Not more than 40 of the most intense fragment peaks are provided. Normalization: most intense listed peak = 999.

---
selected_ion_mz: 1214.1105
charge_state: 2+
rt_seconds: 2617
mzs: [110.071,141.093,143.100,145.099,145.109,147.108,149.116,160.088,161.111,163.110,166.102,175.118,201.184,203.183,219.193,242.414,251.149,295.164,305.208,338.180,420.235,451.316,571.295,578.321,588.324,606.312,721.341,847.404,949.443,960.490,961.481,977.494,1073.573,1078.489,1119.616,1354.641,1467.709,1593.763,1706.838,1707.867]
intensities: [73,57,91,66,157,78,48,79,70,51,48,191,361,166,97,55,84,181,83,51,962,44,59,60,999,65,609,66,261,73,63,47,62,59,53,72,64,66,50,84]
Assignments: y1+ 175.118; y2+ 338.180; y4+ 588.324; y7+ 847.404; y8+ 960.490; y9+ 1073.573; y13+ 1593.763; b1+ 420.235; b2+ 606.312; b3+ 721.341; b5+ 949.443; b6+ 1078.489; b8+ 1354.641; b9+ 1467.709; y4-NH3+ 571.295; b12-H2O+ 1706.838; a2+ 578.321; internal HL 251.149; imm(H) 110.071; cleaved tag 305.208
Sequences that fit: {"[+304.2054]-DWDIDEYLILSGDHLYR": 0.99}
Mods: an iTRAQ 8-plex tag on the N-terminus
Elemental formula: C104[13C]7H163N26[15N]O34
Calculated monoisotopic mass: 2426.2061 Da
Precursor error: +0.1 ppm
Cleavages seen: 12 of 16
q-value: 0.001
From protein: Glucose-1-phosphate adenylyltransferase (glgC, B0JJI5)
Residues: 113-129
Residues the ladder does not order: Y7-L8, S11-D13, H14-L15

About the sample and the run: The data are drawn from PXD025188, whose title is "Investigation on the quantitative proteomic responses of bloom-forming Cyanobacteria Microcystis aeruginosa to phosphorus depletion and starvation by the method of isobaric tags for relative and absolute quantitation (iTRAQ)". The analysed material came from Microcystis aeruginosa. Experimental condition: strain: FACHB-905; material: cells; medium: BG-11 with varied phosphorus; time: 7 days; mixed conditions: phosphorus 5.4 mg/L (2 replicates), 0.054 mg/L (3 replicates), 0 mg/L (3 replicates); fraction: SCX fraction 10. Peptides were produced with trypsin as the protease. Instrument: Q Exactive HF, HCD.